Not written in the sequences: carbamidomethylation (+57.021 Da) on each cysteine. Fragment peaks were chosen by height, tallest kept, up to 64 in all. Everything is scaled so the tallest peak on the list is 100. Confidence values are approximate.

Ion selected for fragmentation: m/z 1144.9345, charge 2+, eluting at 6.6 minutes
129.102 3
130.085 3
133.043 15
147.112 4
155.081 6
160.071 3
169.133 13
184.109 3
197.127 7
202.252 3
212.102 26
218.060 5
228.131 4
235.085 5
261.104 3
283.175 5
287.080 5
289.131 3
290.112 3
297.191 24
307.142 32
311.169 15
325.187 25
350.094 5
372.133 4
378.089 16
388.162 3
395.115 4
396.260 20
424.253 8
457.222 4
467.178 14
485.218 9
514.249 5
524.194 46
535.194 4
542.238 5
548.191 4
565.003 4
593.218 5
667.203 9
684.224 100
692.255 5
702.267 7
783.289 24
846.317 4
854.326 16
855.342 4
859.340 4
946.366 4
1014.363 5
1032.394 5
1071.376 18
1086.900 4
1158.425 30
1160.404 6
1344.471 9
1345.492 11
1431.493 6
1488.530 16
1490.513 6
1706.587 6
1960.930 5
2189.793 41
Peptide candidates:
1. VPGGICGCGSGESGCAVCGCCK - almost certain, 99%
PTMs: only the fixed ones | Bonds covered: 17 of 21 | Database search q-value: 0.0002 | Neutral mass: 2287.854 Da | Stretches of unproven order: C6-C8, G11-E12
Fragment matches: y1-H2O 129.102, y1-NH3 130.085, imm. C(cam) 133.043, y1 147.112, internal PG 155.081, a2 169.133, b2 197.127, internal PGG 212.102, internal CG 218.060, internal GGI 228.131, a4 283.175, y2-H2O 289.131, y2-NH3 290.112, y2 307.142, b4 311.169, internal PGGI 325.187, internal CGC 378.089, internal GGIC 388.162, a5 396.260, b5 424.253, y3 467.178, internal PGGIC 485.218, y4 524.194, internal PGGICG 542.238, y5-NH3 667.203, y5 684.224, y6 783.289, y7 854.326, y8 1014.363, y9 1071.376, y21-NH3++ 1086.900, y10 1158.425, y12 1344.471, y13 1431.493, y14 1488.530, y21 2189.793

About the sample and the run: The protein sample was treated with trypsin for digestion. The instrument was Orbitrap Fusion Lumos.